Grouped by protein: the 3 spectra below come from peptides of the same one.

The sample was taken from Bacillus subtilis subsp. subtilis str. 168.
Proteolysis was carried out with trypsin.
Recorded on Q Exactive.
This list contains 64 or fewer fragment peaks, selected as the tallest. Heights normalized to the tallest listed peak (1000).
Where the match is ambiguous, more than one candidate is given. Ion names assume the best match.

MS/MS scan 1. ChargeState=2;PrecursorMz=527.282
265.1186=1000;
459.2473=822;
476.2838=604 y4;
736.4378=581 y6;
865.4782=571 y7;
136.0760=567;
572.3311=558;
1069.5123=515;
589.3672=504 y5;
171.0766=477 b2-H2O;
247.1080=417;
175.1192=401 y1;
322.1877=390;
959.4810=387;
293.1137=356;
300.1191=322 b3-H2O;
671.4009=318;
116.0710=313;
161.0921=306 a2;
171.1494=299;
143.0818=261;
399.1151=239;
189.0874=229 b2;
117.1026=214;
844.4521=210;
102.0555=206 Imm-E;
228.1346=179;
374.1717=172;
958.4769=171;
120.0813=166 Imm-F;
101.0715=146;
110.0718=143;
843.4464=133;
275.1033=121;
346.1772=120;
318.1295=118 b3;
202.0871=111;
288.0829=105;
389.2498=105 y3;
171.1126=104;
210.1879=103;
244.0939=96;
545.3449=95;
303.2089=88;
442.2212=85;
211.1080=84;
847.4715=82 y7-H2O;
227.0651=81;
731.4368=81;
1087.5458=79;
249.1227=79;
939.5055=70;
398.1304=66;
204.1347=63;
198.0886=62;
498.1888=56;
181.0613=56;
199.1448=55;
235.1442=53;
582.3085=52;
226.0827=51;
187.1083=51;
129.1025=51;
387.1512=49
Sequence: STEFLSLTR
Assignment confidence: firm

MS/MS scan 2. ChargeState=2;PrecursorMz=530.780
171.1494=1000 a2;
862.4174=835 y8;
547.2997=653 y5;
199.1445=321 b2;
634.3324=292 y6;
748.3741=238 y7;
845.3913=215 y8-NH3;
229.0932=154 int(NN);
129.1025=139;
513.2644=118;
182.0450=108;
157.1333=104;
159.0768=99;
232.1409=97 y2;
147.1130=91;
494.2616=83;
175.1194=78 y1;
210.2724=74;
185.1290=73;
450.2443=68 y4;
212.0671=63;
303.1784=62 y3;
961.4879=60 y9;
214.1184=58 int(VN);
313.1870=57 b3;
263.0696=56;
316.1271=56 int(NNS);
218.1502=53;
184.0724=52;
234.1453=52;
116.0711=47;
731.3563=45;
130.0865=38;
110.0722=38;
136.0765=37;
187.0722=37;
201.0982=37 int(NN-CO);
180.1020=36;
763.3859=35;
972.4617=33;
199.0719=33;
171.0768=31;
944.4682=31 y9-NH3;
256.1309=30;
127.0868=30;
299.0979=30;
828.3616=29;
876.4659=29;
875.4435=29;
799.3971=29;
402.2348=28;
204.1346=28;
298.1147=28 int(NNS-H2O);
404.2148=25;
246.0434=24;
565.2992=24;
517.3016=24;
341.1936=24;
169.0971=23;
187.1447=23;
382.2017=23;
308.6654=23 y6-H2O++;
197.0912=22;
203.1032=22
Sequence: VVNNSPFAGR
Assignment confidence: firm

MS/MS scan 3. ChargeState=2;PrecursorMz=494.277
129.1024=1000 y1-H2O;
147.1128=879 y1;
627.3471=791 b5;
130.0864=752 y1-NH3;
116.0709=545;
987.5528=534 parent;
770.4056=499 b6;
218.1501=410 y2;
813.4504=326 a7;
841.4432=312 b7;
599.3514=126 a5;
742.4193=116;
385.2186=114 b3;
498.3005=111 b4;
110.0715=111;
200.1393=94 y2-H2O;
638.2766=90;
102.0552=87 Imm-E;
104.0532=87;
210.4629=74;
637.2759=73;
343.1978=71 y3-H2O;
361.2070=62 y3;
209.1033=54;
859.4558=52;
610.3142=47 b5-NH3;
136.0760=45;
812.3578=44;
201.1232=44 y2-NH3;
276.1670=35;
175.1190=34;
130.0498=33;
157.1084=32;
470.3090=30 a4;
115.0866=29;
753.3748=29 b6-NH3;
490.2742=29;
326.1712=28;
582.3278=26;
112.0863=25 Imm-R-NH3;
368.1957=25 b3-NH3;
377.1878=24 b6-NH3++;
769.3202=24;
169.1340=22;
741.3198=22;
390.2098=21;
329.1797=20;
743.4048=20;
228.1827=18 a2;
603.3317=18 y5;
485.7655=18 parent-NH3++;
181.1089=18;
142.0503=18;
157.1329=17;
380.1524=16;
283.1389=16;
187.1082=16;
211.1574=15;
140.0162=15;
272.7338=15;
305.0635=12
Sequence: RVEIEE(+14.02)AK
Assignment confidence: good

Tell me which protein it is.
Large ribosomal subunit assembly factor BipA (bipA, O07631).

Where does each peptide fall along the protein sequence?
RVEIEEAK (264-271), VVNNSPFAGR (314-323), STEFLSLTR (454-462).

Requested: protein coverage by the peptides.
Coverage = 27/612 residues = 4%.